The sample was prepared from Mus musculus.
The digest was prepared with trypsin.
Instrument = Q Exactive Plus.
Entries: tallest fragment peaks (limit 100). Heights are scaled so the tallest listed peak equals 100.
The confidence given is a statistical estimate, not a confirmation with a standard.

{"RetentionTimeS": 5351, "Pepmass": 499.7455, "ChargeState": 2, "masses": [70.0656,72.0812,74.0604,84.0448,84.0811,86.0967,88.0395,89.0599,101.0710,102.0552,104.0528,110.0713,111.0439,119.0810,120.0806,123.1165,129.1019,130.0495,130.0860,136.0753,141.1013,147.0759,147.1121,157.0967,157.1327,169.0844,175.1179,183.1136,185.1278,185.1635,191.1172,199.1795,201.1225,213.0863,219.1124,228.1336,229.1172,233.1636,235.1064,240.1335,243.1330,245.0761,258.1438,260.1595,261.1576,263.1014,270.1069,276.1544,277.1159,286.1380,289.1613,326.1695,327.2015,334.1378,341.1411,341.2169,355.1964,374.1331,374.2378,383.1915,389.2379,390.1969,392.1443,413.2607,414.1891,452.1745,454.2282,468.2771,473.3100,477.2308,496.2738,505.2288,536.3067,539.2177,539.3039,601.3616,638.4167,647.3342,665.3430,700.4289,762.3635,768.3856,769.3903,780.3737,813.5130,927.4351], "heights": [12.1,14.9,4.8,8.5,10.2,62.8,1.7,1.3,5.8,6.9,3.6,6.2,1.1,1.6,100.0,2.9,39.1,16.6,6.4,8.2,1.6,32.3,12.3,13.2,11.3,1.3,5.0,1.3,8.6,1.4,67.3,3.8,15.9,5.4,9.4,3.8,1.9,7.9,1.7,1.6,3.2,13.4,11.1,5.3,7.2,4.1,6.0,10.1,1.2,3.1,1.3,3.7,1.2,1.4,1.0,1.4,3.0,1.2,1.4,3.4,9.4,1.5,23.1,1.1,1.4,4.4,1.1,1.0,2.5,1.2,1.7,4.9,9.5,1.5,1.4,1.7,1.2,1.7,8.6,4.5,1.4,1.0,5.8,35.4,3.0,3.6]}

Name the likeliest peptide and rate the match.
AFDEFLEK [confident]

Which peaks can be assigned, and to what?
- 120.08: imm(F)
- 191.12: a2
- 86.10: imm(L/I)
- 129.10: y1-H2O
- 780.37: y6
- 392.14: internal FDE
- 245.08: internal DE
- 147.11: y1
- 258.14: y2-H2O
- 84.08: imm(K-NH3)
- 276.15: y2
- 536.31: y4
- 389.24: y3
- 219.11: b2
- 665.34: y5
- 84.04: imm(E-H2O)
- 233.16: internal FL-CO
- 261.16: internal FL
- 102.06: imm(E)
- 130.09: y1-NH3
- 505.23: internal DEFL
- 263.10: internal FD
- 927.44: y7
- 243.13: internal LE
- 88.04: imm(D)
- 235.11: internal FD-CO
- 647.33: y5-H2O
- 762.36: y6-H2O
- 334.14: b3
- 277.12: internal EF
- 374.13: internal FDE-H2O

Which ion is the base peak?
m/z 120.0806: imm(F), the immonium ion of phenylalanine.

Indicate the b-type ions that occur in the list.
b2 and b3.